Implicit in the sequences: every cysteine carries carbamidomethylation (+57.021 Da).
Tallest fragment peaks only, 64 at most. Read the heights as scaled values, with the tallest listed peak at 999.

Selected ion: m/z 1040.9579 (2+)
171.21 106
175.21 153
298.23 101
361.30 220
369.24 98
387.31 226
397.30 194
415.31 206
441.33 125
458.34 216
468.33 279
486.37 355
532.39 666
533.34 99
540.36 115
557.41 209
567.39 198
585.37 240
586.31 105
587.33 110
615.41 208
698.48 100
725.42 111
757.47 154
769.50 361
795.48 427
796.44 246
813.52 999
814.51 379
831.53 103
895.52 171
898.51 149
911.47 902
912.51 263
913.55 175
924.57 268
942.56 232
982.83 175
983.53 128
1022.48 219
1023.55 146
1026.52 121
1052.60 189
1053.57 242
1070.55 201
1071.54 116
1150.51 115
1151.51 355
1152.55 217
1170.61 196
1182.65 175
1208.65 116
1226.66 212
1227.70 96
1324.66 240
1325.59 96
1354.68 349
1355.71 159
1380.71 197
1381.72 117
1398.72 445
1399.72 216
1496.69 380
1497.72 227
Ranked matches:
  VASGGGGVGDGVQEPTT[+79.9663]GNWR (weak, 60%)
  VASGGGGVGDGVQEPT[+79.9663]TGNWR (very weak, 35%)
Positional isomers that this scan does not fully resolve.
Source protein: Dynamin-1-like protein (DNM1L, O00429)
Precursor neutral mass: 2079.901 Da
Labelled peaks (best match):
mz,ion
171.21,b2
175.21,y1
361.30,y2
458.34,a7 or y3-17
468.33,b7-18
486.37,b7
532.39,y4
533.34,y4 iso1
557.41,a8
567.39,b8-18
585.37,b8
586.31,b8 iso1
615.41,y5-98
757.47,b10
813.52,y7-98
895.52,b12-18
911.47,y7
942.56,y8-98
1022.48,y8-18
1070.55,y9-98
1071.54,y9-98 iso1
1150.51,y9-18
1151.51,y9-17
1152.55,y9-17 iso1
1170.61,b14
1226.66,y11-98
1227.70,y11-98 iso1
1324.66,y11
1325.59,y11 iso1
1398.72,y13-98
1399.72,y13-98 iso1
1496.69,y13

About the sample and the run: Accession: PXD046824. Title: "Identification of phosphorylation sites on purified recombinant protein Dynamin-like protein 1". Biological source: Homo sapiens. Instrument of acquisition: Orbitrap Fusion. Fragment m/z values are accurate only to about 0.5.